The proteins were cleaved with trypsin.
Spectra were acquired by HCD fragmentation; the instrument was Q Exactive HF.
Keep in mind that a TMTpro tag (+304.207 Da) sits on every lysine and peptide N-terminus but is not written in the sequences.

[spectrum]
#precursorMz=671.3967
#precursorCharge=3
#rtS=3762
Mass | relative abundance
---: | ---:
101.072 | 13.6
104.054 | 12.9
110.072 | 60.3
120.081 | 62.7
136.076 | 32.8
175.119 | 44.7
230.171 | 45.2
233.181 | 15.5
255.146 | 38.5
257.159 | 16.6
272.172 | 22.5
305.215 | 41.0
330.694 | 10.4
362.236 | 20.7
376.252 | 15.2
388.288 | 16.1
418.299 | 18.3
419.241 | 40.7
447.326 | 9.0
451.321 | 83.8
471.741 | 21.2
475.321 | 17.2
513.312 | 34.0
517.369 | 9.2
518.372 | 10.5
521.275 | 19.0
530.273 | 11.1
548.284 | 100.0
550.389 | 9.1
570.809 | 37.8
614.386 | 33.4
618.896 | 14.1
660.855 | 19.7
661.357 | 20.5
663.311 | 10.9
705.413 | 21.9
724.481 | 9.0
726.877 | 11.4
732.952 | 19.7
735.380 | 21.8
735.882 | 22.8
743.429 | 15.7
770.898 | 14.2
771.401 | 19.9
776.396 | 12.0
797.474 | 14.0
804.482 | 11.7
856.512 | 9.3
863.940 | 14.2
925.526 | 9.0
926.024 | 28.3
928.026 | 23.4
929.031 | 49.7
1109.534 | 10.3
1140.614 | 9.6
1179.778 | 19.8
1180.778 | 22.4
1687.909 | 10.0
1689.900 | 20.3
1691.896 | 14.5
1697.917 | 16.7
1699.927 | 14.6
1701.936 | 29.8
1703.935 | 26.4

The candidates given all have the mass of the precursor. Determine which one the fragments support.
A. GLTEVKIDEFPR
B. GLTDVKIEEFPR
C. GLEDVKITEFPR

The answer is A.

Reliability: 99%
Fragment assignments:
120.081	immonium F
175.119	y1
255.146	y2-NH3
272.172	y2
305.215	tag ion
362.236	b1
419.241	y3
447.326	a2
475.321	b2
530.273	y4-H2O
548.284	y4
618.896	b6 2+
663.311	y5
705.413	b4
732.952	b8 2+
776.396	y6
797.474	b9 2+
804.482	b5